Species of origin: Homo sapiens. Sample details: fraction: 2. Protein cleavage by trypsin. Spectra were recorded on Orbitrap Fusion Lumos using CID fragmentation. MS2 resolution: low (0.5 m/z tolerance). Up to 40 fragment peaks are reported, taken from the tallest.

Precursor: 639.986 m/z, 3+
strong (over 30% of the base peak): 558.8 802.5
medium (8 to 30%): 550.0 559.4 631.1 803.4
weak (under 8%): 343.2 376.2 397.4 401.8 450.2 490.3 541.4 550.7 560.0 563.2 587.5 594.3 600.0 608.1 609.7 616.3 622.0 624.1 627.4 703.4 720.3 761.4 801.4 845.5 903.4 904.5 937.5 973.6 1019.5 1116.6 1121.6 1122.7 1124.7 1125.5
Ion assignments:
y1	376.2
y7	1019.5
y8	1116.6
y8(2+)	558.8
y12(2+)	801.4
b5	802.5
b6(2+)	450.2
y6-H2O	904.5
y8-H2O(2+)	550.0
b5 M+1	803.4
Likeliest peptide: [TMT6plex]-SQEEVPPDSDDNK[TMT6plex], 99%
Chemical formula: C74[13C]8H130N18[15N]2O32 | Explained intensity: 71% | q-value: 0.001 | Protein: Inverted formin-2 (INF2, Q27J81)